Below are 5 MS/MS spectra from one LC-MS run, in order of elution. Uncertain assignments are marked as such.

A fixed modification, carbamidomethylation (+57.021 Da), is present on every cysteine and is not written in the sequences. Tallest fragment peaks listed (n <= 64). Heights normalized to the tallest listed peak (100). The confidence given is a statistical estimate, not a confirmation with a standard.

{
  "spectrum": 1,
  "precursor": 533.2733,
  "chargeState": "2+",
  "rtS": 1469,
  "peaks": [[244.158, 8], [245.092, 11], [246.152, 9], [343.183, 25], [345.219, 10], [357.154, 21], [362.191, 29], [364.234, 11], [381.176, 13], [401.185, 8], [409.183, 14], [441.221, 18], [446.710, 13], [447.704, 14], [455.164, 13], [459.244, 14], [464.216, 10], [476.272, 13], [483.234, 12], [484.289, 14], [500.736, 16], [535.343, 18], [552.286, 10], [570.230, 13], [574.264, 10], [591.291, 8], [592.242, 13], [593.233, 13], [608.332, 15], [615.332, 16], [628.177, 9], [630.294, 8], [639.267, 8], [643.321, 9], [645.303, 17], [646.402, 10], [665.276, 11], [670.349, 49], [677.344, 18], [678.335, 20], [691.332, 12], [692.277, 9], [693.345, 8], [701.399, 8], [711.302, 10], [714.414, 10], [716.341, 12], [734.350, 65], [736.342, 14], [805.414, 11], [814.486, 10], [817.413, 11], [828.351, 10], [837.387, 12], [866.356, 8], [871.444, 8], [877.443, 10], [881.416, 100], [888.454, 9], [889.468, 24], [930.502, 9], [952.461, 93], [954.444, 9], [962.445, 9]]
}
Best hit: IAFGGM[+15.9949]AGTPK (prob. 90%)
Elemental formula: C47H76N12O14S
Bond coverage: 5 of 10
From protein: Xanthine dehydrogenase small subunit (CCNA_02702, A0A0H3CB95)
Organism: Caulobacter vibrioides
Fragment matches: y3 345.219; y7 677.344; y8 734.350; y9 881.416; y9(2+) 441.221; y10 952.461; y8-H2O 716.341

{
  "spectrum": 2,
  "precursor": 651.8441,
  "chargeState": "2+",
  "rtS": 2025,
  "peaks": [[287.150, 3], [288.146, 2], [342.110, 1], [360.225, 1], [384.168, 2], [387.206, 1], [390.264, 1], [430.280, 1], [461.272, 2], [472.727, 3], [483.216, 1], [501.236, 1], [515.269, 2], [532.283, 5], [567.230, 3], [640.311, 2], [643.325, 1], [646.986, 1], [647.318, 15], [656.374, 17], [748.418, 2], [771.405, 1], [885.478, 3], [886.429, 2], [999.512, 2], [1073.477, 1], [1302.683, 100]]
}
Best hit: FRLDDPEALAR (prob. 99%)
Elemental formula: C57H91N17O18
Bond coverage: 6 of 10
From protein: FecR family protein (CCNA_01188, A0A0H3C6Q0)
Organism: Caulobacter vibrioides
Fragment matches: y4 430.280; y6 656.374; y7 771.405; y8 886.429; y9 999.512; b4 532.283; b5 647.318; b8(2+) 472.727; b2-NH3 287.150; b4-NH3 515.269; parent-NH3(2+) 643.325; parent 1302.683

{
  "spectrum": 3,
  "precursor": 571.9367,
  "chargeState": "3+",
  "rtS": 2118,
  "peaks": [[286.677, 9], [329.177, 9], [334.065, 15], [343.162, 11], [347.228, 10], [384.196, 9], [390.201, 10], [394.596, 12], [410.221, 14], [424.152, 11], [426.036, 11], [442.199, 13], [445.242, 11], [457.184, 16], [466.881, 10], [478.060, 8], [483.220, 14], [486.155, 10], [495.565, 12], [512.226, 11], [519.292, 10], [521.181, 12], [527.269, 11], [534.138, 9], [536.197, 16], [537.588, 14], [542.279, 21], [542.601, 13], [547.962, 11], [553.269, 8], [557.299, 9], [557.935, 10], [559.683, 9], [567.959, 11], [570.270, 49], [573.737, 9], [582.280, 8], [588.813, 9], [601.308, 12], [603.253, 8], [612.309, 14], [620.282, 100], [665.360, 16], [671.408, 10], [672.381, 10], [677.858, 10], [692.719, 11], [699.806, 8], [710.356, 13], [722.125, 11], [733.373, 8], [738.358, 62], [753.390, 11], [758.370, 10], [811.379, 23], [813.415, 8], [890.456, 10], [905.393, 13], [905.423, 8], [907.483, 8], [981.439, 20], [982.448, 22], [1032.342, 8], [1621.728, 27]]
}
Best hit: HFGDLPAAGDIGMEAGR (prob. 90%)
Elemental formula: C73H112N22O24S
Bond coverage: 6 of 16
From protein: Zn-dependent protease family protein (CCNA_00311, A0A0H3C495)
Organism: Caulobacter vibrioides
Fragment matches: y6 620.282; y7 733.373; y9 905.423; b4 457.184; b5 570.270; b7 738.358; b10 981.439; y6-NH3 603.253; internal-GDIG 343.162; b10+i 982.448

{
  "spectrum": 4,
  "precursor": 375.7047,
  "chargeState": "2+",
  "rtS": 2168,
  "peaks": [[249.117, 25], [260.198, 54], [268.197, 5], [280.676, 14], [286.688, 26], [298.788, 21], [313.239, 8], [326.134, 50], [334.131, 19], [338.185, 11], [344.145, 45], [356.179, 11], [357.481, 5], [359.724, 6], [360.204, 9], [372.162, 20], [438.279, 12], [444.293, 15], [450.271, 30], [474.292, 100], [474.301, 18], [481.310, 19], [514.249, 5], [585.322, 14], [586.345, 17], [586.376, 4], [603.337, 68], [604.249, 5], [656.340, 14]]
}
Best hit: FLETLAG (prob. 60%)
Fragment matches: y6 603.337; y6-H2O 585.322

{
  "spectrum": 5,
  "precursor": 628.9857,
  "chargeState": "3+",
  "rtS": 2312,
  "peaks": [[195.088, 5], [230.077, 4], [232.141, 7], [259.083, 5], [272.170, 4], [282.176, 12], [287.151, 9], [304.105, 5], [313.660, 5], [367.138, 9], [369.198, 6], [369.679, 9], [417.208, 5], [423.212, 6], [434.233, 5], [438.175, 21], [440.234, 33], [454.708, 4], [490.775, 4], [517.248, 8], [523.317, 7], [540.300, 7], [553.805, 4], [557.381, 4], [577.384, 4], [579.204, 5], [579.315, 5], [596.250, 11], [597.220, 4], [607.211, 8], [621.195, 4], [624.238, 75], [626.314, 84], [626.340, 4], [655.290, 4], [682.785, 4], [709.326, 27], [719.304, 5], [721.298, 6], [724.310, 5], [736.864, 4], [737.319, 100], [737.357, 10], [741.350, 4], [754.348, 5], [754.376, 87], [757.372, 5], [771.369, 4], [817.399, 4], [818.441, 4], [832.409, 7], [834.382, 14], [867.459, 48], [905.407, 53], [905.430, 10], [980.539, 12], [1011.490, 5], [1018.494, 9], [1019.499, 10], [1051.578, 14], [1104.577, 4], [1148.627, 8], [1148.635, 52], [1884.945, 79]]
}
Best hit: HDNAGEIPALIQWAHGR (prob. 99%)
Elemental formula: C83H125N27O24
Bond coverage: 12 of 16
From protein: GTP 3',8-cyclase (moaA, Q9AC48)
Organism: Caulobacter vibrioides
Fragment matches: y2 232.141; y3 369.198; y4 440.234; y5 626.314; y5(2+) 313.660; y6 754.376; y7 867.459; y7(2+) 434.233; y8 980.539; y8(2+) 490.775; y9 1051.578; y10 1148.635; b3 367.138; b4 438.175; b6 624.238; b7 737.319; b8 834.382; b9 905.407; b10 1018.494; y4-NH3 423.212; y6-NH3 737.357; b6-NH3 607.211; b6-NH3(2+) 304.105; b7-H2O 719.304; a7 709.326; parent 1884.945; internal-HG 195.088; internal-DN 230.077; b10+i 1019.499

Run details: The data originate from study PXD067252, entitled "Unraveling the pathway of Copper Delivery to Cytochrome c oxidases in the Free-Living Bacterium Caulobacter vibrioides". The sample was taken from Caulobacter vibrioides NA1000. Experimental condition: strain: NA1000; material: whole cells. The digesting enzyme was trypsin. Analysis was carried out on timsTOF Pro.